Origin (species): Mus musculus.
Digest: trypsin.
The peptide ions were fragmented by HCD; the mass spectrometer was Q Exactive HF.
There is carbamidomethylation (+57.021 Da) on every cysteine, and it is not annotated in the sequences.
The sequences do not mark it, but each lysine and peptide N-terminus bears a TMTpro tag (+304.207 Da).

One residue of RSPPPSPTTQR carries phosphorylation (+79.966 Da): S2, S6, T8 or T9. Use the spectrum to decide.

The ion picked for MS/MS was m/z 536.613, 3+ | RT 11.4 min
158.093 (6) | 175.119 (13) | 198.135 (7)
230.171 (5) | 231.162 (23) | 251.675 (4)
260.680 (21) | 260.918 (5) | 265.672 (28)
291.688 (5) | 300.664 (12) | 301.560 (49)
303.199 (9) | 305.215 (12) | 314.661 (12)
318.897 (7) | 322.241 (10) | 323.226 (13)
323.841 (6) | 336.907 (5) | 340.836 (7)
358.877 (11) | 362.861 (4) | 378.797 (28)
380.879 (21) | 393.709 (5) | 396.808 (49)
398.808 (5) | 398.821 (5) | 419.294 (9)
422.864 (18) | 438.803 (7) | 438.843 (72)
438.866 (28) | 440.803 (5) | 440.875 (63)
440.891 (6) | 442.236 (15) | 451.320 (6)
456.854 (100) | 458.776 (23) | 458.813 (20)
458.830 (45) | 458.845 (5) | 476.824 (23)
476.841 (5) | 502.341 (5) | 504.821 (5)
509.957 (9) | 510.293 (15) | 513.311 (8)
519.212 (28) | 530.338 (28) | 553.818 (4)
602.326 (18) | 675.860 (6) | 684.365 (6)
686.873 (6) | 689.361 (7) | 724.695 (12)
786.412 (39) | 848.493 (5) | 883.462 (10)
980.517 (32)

The site is S2, that is, RS[Phospho]PPPSPTTQR. S2, not S6, is consistent with y8++ at 442.236, y7 at 786.412 and y9 at 980.517. On the basis of y5 at 602.326, y7 at 786.412 and y9 at 980.517, the site that fits is S2, not T8. Judged by y5 at 602.326, y7 at 786.412 and y9 at 980.517, the fit is to S2 and not to T9.

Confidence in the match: secure
Fragment matches: 158.093 -> y1-NH3; 175.119 -> y1; 231.162 -> b1++; 265.672 -> b2-H3PO4++; 305.215 -> tag ion; 314.661 -> b2++; 393.709 -> y7++; 442.236 -> y8++; 530.338 -> b2-H3PO4; 553.818 -> b8-H3PO4++; 602.326 -> y5; 689.361 -> y6; 786.412 -> y7; 883.462 -> y8; 980.517 -> y9